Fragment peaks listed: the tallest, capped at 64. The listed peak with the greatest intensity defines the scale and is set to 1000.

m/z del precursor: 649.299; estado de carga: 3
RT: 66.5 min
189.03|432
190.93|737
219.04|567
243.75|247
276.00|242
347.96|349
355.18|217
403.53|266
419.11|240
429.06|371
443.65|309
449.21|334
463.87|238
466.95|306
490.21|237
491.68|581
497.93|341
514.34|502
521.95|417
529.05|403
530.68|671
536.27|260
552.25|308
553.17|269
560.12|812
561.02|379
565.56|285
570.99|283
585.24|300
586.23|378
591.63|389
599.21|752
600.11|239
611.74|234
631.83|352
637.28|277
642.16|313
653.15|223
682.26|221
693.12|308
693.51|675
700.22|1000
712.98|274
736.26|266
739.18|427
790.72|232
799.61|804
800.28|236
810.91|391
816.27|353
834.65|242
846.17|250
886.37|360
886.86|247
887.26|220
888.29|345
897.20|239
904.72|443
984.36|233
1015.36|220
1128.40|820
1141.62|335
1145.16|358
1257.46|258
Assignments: y5 = 599.21 | y6 = 700.22 | y8^2+ = 443.65 | y9 = 1015.36 | y10 = 1128.40 | y11 = 1257.46 | y12^2+ = 693.51 | b2 = 219.04 | b3 = 347.96 | b4 = 419.11 | b5 = 490.21 | b10^2+ = 530.68 | b17^2+ = 886.86 | y6-18 = 682.26 | a2 = 190.93 | b15^2+ or y15^2+ = 799.61 | y5 isotope = 600.11
Ranking:
  M(+15.99)AEAAAKELEADTSYSSR (0.99)
Modifications: oxidation on M1
Protein: Ribonuclease E (cafA2, Q0K8K8)
Location: 502-519
Species: Cupriavidus necator
Precursor neutral mass: 1944.875 Da
Order taken from the database: M1-A2, A11-D12, S14-S17

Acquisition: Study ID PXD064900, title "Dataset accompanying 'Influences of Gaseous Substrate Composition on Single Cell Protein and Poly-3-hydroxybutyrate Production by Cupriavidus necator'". The sample was sourced from Cupriavidus necator H16. Sample details: strain: H16 (ATCC 17699); material: cell pellet; medium: defined minimal medium DSM 55 modified. Proteolysis: trypsin. Instrument = Orbitrap Fusion Lumos. MS2 resolution: low (0.5 m/z tolerance).